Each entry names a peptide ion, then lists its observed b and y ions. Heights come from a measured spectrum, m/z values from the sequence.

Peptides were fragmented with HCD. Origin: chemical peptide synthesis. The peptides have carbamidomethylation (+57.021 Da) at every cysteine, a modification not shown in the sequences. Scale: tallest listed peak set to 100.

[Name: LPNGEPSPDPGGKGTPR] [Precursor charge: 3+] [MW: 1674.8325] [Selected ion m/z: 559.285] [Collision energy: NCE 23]
ProductMz | Int. | annotation
211.144 | 1.34 | b(2)
325.187 | 0.77 | b(3)
336.693 | 0.29 | y(7) 2+
382.208 | 0.23 | b(4)
385.219 | 100.00 | y(8) 2+
430.241 | 1.15 | y(4)
491.259 | 1.97 | y(10) 2+
511.251 | 7.91 | b(5)
534.775 | 0.31 | y(11) 2+
583.302 | 16.89 | y(12) 2+
647.823 | 0.80 | y(13) 2+
672.379 | 0.31 | y(7)
676.334 | 2.17 | y(14) 2+
695.336 | 1.03 | b(7)
733.355 | 5.69 | y(15) 2+
769.432 | 1.71 | y(8)
781.882 | 0.83 | y(16) 2+
907.416 | 31.93 | b(9)
1061.490 | 0.22 | b(11)
END

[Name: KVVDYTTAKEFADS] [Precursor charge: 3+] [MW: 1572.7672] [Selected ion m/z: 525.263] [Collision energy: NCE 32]
ProductMz | Int. | annotation
106.050 | 100.00 | y(1)
221.077 | 54.55 | y(2)
228.171 | 11.09 | b(2)
292.114 | 2.44 | y(3)
327.239 | 17.37 | b(3)
353.692 | 1.74 | b(6) 2+
439.182 | 1.45 | y(4)
442.266 | 39.91 | b(4)
605.329 | 45.89 | b(5)
641.838 | 9.27 | b(11) 2+
677.356 | 5.53 | b(12) 2+
696.320 | 13.70 | y(6)
706.377 | 14.42 | b(6)
734.870 | 16.27 | b(13) 2+
767.357 | 44.00 | y(7)
807.425 | 7.38 | b(7)
868.405 | 16.28 | y(8)
878.462 | 21.05 | b(8)
1006.557 | 3.55 | b(9)
1135.599 | 1.96 | b(10)
END

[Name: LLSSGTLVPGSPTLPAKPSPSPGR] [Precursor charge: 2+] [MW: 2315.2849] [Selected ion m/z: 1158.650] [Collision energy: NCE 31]
ProductMz | Int. | annotation
175.119 | 1.22 | y(1)
227.175 | 2.40 | b(2)
314.207 | 2.07 | b(3)
329.193 | 2.09 | y(3)
458.261 | 4.03 | b(5)
513.278 | 2.85 | y(5)
559.309 | 10.20 | b(6)
652.870 | 1.57 | y(13) 2+
672.393 | 9.31 | b(7)
697.363 | 20.21 | y(7)
771.461 | 12.93 | b(8)
773.423 | 25.15 | y(16) 2+
822.957 | 5.36 | y(17) 2+
825.458 | 1.57 | y(8)
896.495 | 1.36 | y(9)
993.548 | 21.19 | y(10)
994.557 | 9.84 | b(21) 2+
1012.567 | 1.92 | b(11)
1045.566 | 1.89 | y(22) 2+
1106.632 | 2.58 | y(11)
1304.732 | 14.58 | y(13)
1391.764 | 1.97 | y(14)
1448.786 | 4.35 | y(15)
1545.838 | 100.00 | y(16)
1644.907 | 8.23 | y(17)
END

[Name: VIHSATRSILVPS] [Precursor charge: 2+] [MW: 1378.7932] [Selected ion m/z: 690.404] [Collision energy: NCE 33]
ProductMz | Int. | annotation
203.103 | 100.00 | y(2)
213.160 | 2.87 | b(2)
302.171 | 6.12 | y(3)
350.219 | 15.69 | b(3)
383.222 | 1.74 | b(7) 2+
426.738 | 11.93 | b(8) 2+
437.251 | 2.39 | b(4)
483.280 | 44.58 | b(9) 2+
539.822 | 35.18 | b(10) 2+
584.328 | 5.98 | y(11) 2+
589.356 | 7.27 | b(11) 2+
765.437 | 1.11 | b(7)
852.469 | 3.42 | b(8)
872.520 | 2.49 | y(8)
943.557 | 6.67 | y(9)
965.553 | 19.45 | b(9)
1030.589 | 17.52 | y(10)
1078.637 | 24.96 | b(10)
1167.648 | 7.69 | y(11)
1177.705 | 36.01 | b(11)
END

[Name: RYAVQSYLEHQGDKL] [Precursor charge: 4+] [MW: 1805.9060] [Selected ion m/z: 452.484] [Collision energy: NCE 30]
ProductMz | Int. | annotation
132.102 | 47.95 | y(1)
260.197 | 10.43 | y(2)
320.172 | 9.75 | b(2)
349.185 | 3.91 | y(6) 2+
375.224 | 2.04 | y(3)
391.209 | 100.00 | b(3)
413.706 | 6.74 | y(7) 2+
432.245 | 6.95 | y(4)
470.248 | 20.96 | y(8) 2+
490.277 | 62.70 | b(4)
551.780 | 8.73 | y(9) 2+
560.304 | 9.42 | y(5)
595.296 | 22.64 | y(10) 2+
618.336 | 11.19 | b(5)
659.325 | 2.49 | y(11) 2+
688.341 | 2.20 | b(11) 2+
697.363 | 12.62 | y(6)
705.368 | 4.97 | b(6)
826.405 | 10.33 | y(7)
939.489 | 8.26 | y(8)
END

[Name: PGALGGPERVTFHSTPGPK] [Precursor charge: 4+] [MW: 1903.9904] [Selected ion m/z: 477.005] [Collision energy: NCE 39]
ProductMz | Int. | annotation
147.113 | 25.68 | y(1)
155.081 | 50.98 | b(2)
226.119 | 36.28 | b(3)
244.166 | 41.26 | y(2)
301.187 | 20.50 | y(3)
339.203 | 7.75 | b(4)
362.193 | 9.96 | y(7) 2+
398.240 | 100.00 | y(4)
418.225 | 7.28 | b(9) 2+
440.567 | 5.23 | b(13) 3+
467.759 | 5.94 | b(10) 2+
469.577 | 4.06 | b(14) 3+
499.287 | 12.41 | y(5)
503.932 | 3.45 | y(14) 3+
518.283 | 9.43 | b(11) 2+
522.939 | 4.97 | y(15) 3+
560.634 | 3.45 | y(16) 3+
586.320 | 26.39 | y(6)
591.817 | 4.86 | b(12) 2+
660.346 | 3.74 | b(13) 2+
723.378 | 13.12 | y(7)
726.883 | 4.32 | y(13) 2+
755.394 | 10.17 | y(14) 2+
783.905 | 41.53 | y(15) 2+
840.447 | 9.88 | y(16) 2+
870.447 | 3.45 | y(8)
1035.558 | 2.63 | b(11)
END

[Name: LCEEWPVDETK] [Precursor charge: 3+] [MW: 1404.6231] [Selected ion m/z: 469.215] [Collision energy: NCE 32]
ProductMz | Int. | annotation
147.113 | 30.40 | y(1)
248.160 | 7.51 | y(2)
274.122 | 100.00 | b(2)
344.679 | 41.75 | y(6) 2+
377.203 | 3.41 | y(3)
403.165 | 56.98 | b(3)
492.230 | 32.81 | y(4)
532.207 | 69.68 | b(4)
591.298 | 23.33 | y(5)
688.351 | 26.59 | y(6)
718.286 | 59.33 | b(5)
815.339 | 9.08 | b(6)
END

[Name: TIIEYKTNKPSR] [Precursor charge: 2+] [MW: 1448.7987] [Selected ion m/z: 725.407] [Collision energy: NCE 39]
ProductMz | Int. | annotation
175.119 | 13.38 | y(1)
215.139 | 100.00 | b(2)
262.151 | 2.17 | y(2)
328.223 | 16.65 | b(3)
351.698 | 1.85 | y(6) 2+
359.204 | 36.21 | y(3)
415.746 | 9.38 | y(7) 2+
457.266 | 8.77 | b(4)
487.299 | 14.93 | y(4)
497.277 | 14.62 | y(8) 2+
561.799 | 6.81 | y(9) 2+
601.342 | 21.18 | y(5)
618.341 | 11.68 | y(10) 2+
674.883 | 1.60 | y(11) 2+
702.389 | 65.04 | y(6)
830.484 | 44.29 | y(7)
993.548 | 56.93 | y(8)
1122.590 | 49.95 | y(9)
1235.674 | 37.87 | y(10)
END